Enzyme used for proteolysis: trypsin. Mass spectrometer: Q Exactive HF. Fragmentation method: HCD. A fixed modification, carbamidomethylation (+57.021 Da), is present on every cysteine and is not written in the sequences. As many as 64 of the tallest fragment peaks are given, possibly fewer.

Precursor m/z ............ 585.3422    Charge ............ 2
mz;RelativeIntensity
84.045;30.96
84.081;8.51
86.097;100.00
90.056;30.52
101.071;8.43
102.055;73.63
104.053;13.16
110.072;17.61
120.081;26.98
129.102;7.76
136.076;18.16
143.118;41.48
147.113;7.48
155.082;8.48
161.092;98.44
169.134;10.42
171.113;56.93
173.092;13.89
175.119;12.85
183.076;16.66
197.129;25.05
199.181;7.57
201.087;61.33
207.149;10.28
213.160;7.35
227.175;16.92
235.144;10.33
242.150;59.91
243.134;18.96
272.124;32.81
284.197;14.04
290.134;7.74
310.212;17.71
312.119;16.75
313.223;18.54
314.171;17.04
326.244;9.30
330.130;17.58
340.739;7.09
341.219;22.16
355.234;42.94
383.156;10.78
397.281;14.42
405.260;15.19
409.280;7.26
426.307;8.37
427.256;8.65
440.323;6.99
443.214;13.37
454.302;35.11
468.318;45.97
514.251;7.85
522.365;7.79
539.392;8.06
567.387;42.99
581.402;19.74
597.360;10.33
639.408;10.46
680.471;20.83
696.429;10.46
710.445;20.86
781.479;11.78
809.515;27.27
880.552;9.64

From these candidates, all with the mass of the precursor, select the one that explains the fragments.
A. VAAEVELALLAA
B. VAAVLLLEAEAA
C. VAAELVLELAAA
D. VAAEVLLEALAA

Choice B (VAAVLLLEAEAA). A count of matched b and y ions gives 4 for A, 11 for B, 5 for C and 5 for D.

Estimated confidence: high
Peak labels: y1 90.056; y2 161.092; y3 290.134; b2 171.113; b3 242.150; b4 341.219; b5 454.302; b6 567.387; b7 680.471; b8 809.515; b9 880.552; y3-H2O 272.124; a2 143.118; a4 313.223; a5 426.307; a6 539.392; EA-CO internal 173.092; EA-H2O internal 183.076; LL-CO internal 199.181; EA internal 201.087; VL internal 213.160; LL internal 227.175; LE internal 243.134; AVL internal 284.197; EAE-H2O internal 312.119; LEA internal 314.171; VLL internal 326.244; EAE internal 330.130; AAVL internal 355.234; AVLL internal 397.281; LLEA internal 427.256; LEAE internal 443.214; immonium E-H2O 84.045; immonium L/I 86.097; immonium E 102.055